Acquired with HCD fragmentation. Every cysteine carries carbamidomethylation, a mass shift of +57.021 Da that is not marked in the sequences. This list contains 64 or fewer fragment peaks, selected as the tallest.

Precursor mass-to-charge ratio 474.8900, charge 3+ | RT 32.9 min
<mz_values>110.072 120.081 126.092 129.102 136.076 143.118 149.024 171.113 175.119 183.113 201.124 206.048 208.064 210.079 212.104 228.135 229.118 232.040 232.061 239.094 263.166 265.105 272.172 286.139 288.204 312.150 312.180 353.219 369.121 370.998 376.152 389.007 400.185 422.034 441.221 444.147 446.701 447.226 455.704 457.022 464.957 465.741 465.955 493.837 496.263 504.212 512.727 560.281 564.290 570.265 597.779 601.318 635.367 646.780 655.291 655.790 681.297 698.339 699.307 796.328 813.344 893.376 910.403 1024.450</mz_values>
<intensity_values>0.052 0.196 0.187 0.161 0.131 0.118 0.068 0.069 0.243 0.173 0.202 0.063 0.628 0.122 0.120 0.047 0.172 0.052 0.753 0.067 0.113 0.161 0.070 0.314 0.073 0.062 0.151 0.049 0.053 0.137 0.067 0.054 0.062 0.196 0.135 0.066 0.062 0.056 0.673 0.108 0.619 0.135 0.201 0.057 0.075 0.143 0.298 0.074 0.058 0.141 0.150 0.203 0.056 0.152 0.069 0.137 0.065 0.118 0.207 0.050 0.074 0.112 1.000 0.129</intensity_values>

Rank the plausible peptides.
{"IDGLNPNEEEHR": "confident, 99%"}

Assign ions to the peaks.
110.072 is imm H; 143.118 is internal GL-CO; 171.113 is internal GL; 175.119 is y1; 201.124 is a2; 212.104 is internal NP; 228.135 is internal LN; 229.118 is b2; 286.139 is b3; 312.180 is y2; 400.185 is internal DGLN; 441.221 is y3; 446.701 is y7-H2O 2+; 455.704 is y7 2+; 504.212 is y8-NH3 2+; 512.727 is y8 2+; 570.265 is y4; 597.779 is y10 2+; 646.780 is y11-NH3 2+; 655.291 is y11 2+; 681.297 is y5-H2O; 699.307 is y5; 796.328 is y6-NH3; 813.344 is y6; 893.376 is y7-NH3; 910.403 is y7; 1024.450 is y8

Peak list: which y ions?
y1, y2, y3, y4, y5, y6, y7, y8, y10 and y11.

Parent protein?
Platelet glycoprotein 4 (CD36, P16671), residues 357 to 368.